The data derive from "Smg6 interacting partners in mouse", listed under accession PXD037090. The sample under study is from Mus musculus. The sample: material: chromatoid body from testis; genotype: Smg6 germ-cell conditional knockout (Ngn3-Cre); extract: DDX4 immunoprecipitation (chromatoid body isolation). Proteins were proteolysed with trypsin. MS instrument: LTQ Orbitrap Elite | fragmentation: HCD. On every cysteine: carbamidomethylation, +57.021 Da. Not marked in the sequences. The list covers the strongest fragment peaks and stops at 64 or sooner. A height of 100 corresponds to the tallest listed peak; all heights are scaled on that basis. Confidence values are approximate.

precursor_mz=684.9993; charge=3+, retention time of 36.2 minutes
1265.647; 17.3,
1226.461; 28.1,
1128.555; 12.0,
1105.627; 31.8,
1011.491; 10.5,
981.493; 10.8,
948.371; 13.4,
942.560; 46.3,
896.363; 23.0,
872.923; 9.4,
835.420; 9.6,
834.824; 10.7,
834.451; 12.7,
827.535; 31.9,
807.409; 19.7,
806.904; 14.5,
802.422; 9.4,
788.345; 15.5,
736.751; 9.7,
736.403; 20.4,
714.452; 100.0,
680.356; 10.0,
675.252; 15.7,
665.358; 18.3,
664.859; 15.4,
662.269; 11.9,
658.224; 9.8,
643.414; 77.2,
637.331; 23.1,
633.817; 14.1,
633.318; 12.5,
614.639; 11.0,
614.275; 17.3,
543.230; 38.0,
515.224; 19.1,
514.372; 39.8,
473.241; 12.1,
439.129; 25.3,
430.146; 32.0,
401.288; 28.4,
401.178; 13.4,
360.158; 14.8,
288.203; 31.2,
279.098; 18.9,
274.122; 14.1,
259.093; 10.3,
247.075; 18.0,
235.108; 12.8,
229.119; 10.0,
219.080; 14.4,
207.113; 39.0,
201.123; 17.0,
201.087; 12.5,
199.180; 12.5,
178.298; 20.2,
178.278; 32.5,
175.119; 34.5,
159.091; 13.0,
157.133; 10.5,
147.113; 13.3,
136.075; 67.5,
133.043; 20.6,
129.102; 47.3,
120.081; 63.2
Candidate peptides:
* SGQQNCLCYDLAELLLR (99%)
Monoisotopic mass: 2051.9768 Da
Error: -0.4 ppm
Protein: Tetratricopeptide repeat protein 21B (Ttc21b, Q0HA38)
Neutral mass: 2051.976 Da
Labelled peaks: 133.043 immonium C(cam) | 136.075 immonium Y | 175.119 y1 | 201.087 internal AE | 201.123 internal DL-CO | 229.119 internal DL | 274.122 internal CL | 279.098 internal YD | 288.203 y2 | 401.178 b4 | 401.288 y3 | 439.129 internal CYD | 514.372 y4 | 515.224 b5 | 643.414 y5 | 658.224 b6-NH3 | 675.252 b6 | 714.452 y6 | 827.535 y7 | 942.560 y8 | 948.371 b8 | 1105.627 y9 | 1226.461 b10 | 1265.647 y10
Likely co-fragmented peptide: DMIILPEMVGSMVGVYNGK (3+), giving 147.113 y1 | 247.075 b2 | 360.158 b3 | 473.241 b4 | 637.331 y6 | 736.403 y7 | 1011.491 y10